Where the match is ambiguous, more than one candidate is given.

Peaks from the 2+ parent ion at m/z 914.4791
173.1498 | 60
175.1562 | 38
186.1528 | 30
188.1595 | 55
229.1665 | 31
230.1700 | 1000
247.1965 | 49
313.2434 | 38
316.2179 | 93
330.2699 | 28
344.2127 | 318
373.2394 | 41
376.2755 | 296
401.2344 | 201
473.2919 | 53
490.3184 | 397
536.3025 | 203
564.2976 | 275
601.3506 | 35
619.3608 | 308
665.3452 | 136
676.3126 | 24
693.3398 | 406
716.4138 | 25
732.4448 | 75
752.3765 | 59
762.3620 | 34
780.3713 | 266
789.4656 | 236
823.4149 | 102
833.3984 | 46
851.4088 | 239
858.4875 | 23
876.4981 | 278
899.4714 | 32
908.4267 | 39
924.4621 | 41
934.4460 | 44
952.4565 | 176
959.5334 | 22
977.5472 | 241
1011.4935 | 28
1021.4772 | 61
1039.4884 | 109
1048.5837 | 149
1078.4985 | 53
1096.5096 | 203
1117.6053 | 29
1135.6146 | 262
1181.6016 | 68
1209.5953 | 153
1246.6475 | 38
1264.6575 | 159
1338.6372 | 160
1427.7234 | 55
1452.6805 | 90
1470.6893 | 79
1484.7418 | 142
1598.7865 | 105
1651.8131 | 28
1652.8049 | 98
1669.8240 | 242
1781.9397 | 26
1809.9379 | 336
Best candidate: (tmt)-NGYESATSGIENK(tmt)
Estimated probability: 0.99
Modified residues: a TMT 6/10/11-plex tag on the N-terminus and a TMT 6/10/11-plex tag on K13; Theoretical neutral mass: 1826.9416 Da; Mass error: +1.1 ppm; Intensity explained: 85%; Backbone bonds with an ion: 12 of 12; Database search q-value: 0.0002; Species: Staphylococcus aureus; Neutral mass: 1826.944 Da; Order taken from the database: none
Annotation:
173.1498 | 60 [n/a]
175.1562 | 38 [n/a]
186.1528 | 30 [n/a]
188.1595 | 55 [n/a]
229.1665 | 31 [n/a]
230.1700 | 1000 [cleaved tag]
247.1965 | 49 [n/a]
313.2434 | 38 [n/a]
316.2179 | 93 [a1]
330.2699 | 28 [n/a]
344.2127 | 318 [b1]
373.2394 | 41 [a2]
376.2755 | 296 [y1]
401.2344 | 201 [b2]
473.2919 | 53 [y2-NH3]
490.3184 | 397 [y2]
536.3025 | 203 [a3]
564.2976 | 275 [b3]
601.3506 | 35 [y3-H2O]
619.3608 | 308 [y3]
665.3452 | 136 [a4]
676.3126 | 24 [b4-NH3]
693.3398 | 406 [b4]
716.4138 | 25 [n/a]
732.4448 | 75 [y4]
752.3765 | 59 [a5]
762.3620 | 34 [b5-H2O]
780.3713 | 266 [b5]
789.4656 | 236 [y5]
823.4149 | 102 [a6]
833.3984 | 46 [b6-H2O]
851.4088 | 239 [b6]
858.4875 | 23 [y6-H2O]
876.4981 | 278 [y6]
899.4714 | 32 [n/a]
908.4267 | 39 [n/a]
924.4621 | 41 [a7]
934.4460 | 44 [b7-H2O]
952.4565 | 176 [b7]
959.5334 | 22 [y7-H2O]
977.5472 | 241 [y7]
1011.4935 | 28 [a8]
1021.4772 | 61 [b8-H2O]
1039.4884 | 109 [b8]
1048.5837 | 149 [y8]
1078.4985 | 53 [b9-H2O]
1096.5096 | 203 [b9]
1117.6053 | 29 [y9-H2O]
1135.6146 | 262 [y9]
1181.6016 | 68 [a10]
1209.5953 | 153 [b10]
1246.6475 | 38 [y10-H2O]
1264.6575 | 159 [y10]
1338.6372 | 160 [b11]
1427.7234 | 55 [y11]
1452.6805 | 90 [b12]
1470.6893 | 79 [n/a]
1484.7418 | 142 [y12]
1598.7865 | 105 [n/a]
1651.8131 | 28 [n/a]
1652.8049 | 98 [n/a]
1669.8240 | 242 [n/a]
1781.9397 | 26 [n/a]
1809.9379 | 336 [n/a]

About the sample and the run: The sample was taken from Staphylococcus aureus. The proteins were cleaved with trypsin. Which instrument? Q Exactive.